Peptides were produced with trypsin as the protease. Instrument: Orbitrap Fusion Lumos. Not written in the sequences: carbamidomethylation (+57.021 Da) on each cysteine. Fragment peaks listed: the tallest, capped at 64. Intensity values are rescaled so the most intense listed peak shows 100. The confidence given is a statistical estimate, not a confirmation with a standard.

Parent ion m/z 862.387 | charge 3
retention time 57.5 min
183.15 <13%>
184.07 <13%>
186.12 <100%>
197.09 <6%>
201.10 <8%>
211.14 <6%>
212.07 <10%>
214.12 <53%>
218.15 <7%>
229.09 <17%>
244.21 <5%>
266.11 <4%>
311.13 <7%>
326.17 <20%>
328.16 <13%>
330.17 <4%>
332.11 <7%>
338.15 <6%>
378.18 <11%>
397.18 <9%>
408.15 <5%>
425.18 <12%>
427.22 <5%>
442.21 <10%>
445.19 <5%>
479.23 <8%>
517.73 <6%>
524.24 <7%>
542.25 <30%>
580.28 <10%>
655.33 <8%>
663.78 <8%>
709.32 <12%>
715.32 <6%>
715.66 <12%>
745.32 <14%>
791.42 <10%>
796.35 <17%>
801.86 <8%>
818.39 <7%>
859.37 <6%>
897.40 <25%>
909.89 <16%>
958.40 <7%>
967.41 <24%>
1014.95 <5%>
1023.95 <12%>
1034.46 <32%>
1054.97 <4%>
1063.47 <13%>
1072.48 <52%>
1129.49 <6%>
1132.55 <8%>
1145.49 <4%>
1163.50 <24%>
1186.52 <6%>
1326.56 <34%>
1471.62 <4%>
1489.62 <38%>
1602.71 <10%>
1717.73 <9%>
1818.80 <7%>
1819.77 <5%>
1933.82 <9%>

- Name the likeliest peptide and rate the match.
  NVNNPLDTDIYYEHTSETTCAK (prob. 99%)

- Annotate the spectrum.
  internal PL-CO at 183.15 | a2 at 186.12 | b2-NH3 at 197.09 | internal NN-CO at 201.10 | internal PL at 211.14 | b2 at 214.12 | y2 at 218.15 | internal NN at 229.09 | b3-NH3 at 311.13 | internal PLD at 326.17 | b3 at 328.16 | internal LDT at 330.17 | internal DTD at 332.11 | y3 at 378.18 | b4-NH3 at 425.18 | internal PLDT at 427.22 | b4 at 442.21 | internal LDTD at 445.19 | y4 at 479.23 | y9²⁺ at 517.73 | internal PLDTD at 542.25 | y5 at 580.28 | internal PLDTDI at 655.33 | y11²⁺ at 663.78 | y6 at 709.32 | y12²⁺ at 745.32 | y7 at 796.35 | y13²⁺ at 801.86 | y14²⁺ at 859.37 | y8 at 897.40 | y15²⁺ at 909.89 | y16-H2O²⁺ at 958.40 | y16²⁺ at 967.41 | y17-H2O²⁺ at 1014.95 | y17²⁺ at 1023.95 | y9 at 1034.46 | y18-H2O²⁺ at 1063.47 | y18²⁺ at 1072.48 | y19²⁺ at 1129.49 | y10-H2O at 1145.49 | y10 at 1163.50 | y20²⁺ at 1186.52 | y11 at 1326.56 | y12-H2O at 1471.62 | y12 at 1489.62 | y13 at 1602.71 | y14 at 1717.73 | y15 at 1818.80 | y16 at 1933.82

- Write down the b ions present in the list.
  b2, b3 and b4.

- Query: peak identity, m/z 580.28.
  The peak at m/z 580.28 is assigned to y5, which represents the last 5 residues (TTCAK), charge 1+.

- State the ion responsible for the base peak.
  Identity of m/z 186.12: a2 - the first 2 residues (NV), charge 1+, minus CO.

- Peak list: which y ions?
  y2, y3, y4, y5, y6, y7, y8, y9, y10, y11, y12, y13, y14, y15, y16, y17, y18, y19 and y20.